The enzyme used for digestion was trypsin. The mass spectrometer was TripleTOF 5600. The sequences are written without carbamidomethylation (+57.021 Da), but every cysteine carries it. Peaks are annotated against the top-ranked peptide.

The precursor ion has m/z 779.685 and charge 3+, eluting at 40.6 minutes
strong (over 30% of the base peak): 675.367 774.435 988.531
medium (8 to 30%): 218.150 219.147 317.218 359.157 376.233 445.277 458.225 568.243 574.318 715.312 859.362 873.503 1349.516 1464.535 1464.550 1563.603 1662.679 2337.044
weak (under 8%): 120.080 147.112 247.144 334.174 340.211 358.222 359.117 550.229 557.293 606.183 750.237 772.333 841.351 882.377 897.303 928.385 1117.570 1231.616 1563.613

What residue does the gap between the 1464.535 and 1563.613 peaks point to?
The gap comes to 99.078. The residue that fits is valine (V), residue mass 99.068.

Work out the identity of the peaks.
y1 +K 147.112, y2 +A 218.150, y3 +V 317.218, y4 +Q 445.277, y5 +E 574.318, y6 +T 675.367, y7 +V 774.435, y8 +V 873.503, y9 +D 988.531, y10 +E 1117.570, y11 +N 1231.616, b2 +VF 247.144, b3 +S 334.174, b5 +SM[Oxidation] 568.243, b6 +F 715.312, b7 +G 772.333, b8 +S 859.362, b12 1349.516, b13 +D 1464.535, b14 +V 1563.613, b15 +V 1662.679, y5-NH3 557.293, b5-H2O 550.229, b8-H2O 841.351, b9-H2O 928.385, a2 219.147, parent 2337.044, int NED 359.117, int TEQ 359.157, int VTEQ 458.225, immonium F 120.080

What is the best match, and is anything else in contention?
  VFSSM[Oxidation]FGSSCNEDVVTEQVAK (confident)

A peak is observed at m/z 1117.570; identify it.
m/z 1117.570 is identified as y10, representing the last 10 residues (EDVVTEQVAK), charge 1+.

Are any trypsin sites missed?
Zero.

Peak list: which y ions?
y1, y2, y3, y4, y5, y6, y7, y8, y9, y10 and y11.